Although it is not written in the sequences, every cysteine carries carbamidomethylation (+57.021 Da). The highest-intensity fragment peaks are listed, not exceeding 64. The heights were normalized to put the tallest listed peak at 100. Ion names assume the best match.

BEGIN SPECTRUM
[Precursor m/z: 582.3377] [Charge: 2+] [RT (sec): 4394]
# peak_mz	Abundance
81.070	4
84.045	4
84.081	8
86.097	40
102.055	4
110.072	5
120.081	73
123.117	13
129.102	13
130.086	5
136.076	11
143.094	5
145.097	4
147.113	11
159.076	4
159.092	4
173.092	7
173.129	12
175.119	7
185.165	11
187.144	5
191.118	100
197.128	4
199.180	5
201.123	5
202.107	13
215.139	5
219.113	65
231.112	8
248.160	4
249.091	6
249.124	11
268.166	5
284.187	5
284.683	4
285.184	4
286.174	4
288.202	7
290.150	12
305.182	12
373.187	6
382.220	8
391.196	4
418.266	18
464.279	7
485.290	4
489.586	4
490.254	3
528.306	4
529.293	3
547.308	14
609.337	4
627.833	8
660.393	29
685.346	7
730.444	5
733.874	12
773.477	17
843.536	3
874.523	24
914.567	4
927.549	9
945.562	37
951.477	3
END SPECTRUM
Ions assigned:
- y1+ +K, 147.11
- y2+ +T, 248.16
- y3+ +G, 305.18
- y4+ +L, 418.27
- y5+ +E, 547.31
- y6+ +L, 660.39
- y7+ +L, 773.48
- y8+ +T, 874.52
- y9+ +A, 945.56
- b2+ +AF, 219.11
- b3+ +A, 290.15
- b4+ +T, 391.20
- y1-H2O+, 129.10
- y1-NH3+, 130.09
- y5-H2O+, 529.29
- y9-H2O+, 927.55
- y9-H2O++, 464.28
- b4-H2O+, 373.19
- a2+, 191.12
- internal AT-CO, 145.10
- internal GT, 159.08
- internal AT, 173.09
- internal TL-CO, 187.14
- internal TL-H2O, 197.13
- internal TL, 215.14
- internal ATL-H2O, 268.17
- internal ATL, 286.17
- immonium E-H2O, 84.05
- immonium K-NH3, 84.08
- immonium L/I, 86.10
- immonium E, 102.06
- immonium F, 120.08
Best candidate: AFATLLELGTK (confidence 0.99)
PTMs: none
Elemental formula: C54H90N12O16
Monoisotopic mass: 1162.6598 Da
Mass error: +0.9 ppm
Share of listed intensity explained: 73%
Protein: Cytochrome c peroxidase, mitochondrial (Esi_0009_0009, D8LTK5)
Protein positions: 340-350
Precursor neutral mass: 1162.661 Da
Order not fixed by the main ion series: A1-F2

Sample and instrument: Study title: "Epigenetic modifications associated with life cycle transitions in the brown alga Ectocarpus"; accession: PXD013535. The origin of the sample is Ectocarpus siliculosus. Sample details: strain: Ec32; material: histones from isolated nuclei; extract: acid-extracted histones, SDS-PAGE gel band, protease digest. Enzymatic digestion was performed using trypsin. Instrument: Q Exactive HF-X (fragmentation by HCD).